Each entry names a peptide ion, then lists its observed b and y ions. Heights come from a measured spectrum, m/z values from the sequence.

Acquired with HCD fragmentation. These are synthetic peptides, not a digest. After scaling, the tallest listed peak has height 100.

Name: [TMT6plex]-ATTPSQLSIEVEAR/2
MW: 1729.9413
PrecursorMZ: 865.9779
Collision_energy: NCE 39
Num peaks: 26
175.119 58 y1
246.156 100 y2
301.207 76 b1
375.199 9 y3
402.255 74 b2
474.267 41 y4
503.303 77 b3
603.310 12 y5
614.830 3 y11(2+)
687.387 14 b5
716.394 8 y6
803.426 21 y7
815.446 39 b6
916.510 18 y8
928.530 20 b7
1015.562 21 b8
1044.568 8 y9
1128.646 8 b9
1131.600 11 y10
1228.653 82 y11
1257.689 15 b10
1329.701 14 y12
1356.757 5 b11
1430.749 26 y13
1485.800 5 b12
1556.837 9 b13

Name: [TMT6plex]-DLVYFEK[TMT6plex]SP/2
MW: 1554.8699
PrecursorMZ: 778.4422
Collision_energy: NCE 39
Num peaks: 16
116.071 2 y1
203.103 2 y2
345.197 100 b1
458.281 75 b2
557.350 74 b3
560.361 24 y3
677.395 26 b7(2+)
689.403 15 y4
720.413 45 b4
720.911 18 b8(2+)
836.472 15 y5
867.481 17 b5
996.524 20 b6
999.535 21 y6
1098.603 6 y7
1211.687 6 y8

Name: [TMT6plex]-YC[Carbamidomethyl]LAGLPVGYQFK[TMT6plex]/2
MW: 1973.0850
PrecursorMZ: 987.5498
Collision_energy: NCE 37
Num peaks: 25
376.276 40 y1
393.234 29 b1
523.344 34 y2
534.308 2 y7(2+)
553.264 53 b2
651.403 22 y3
666.348 39 b3
737.385 44 b4
794.407 100 b5
814.466 12 y4
871.488 35 y5
907.491 70 b6
970.556 7 y6
1004.544 3 b7
1067.609 90 y7
1103.612 8 b8
1160.634 6 b9
1180.693 6 y8
1237.714 14 y9
1308.751 11 y10
1323.697 3 b10
1421.835 3 y11
1451.755 3 b11
1581.866 4 y12
1598.824 1 b12

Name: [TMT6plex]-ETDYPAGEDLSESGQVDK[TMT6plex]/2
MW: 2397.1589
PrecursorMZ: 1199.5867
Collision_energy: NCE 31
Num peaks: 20
359.213 13 b1
376.276 54 y1
491.303 11 y2
575.287 100 b3
590.371 4 y3
738.351 41 b4
775.451 5 y5
830.915 5 y14(2+)
862.483 18 y6
906.441 7 b6
991.526 5 y7
1078.558 13 y8
1092.505 15 b8
1191.642 27 y9
1207.532 27 b9
1306.669 5 y10
1492.733 11 y12
1536.690 6 b12
1660.823 29 y14
1823.886 33 y15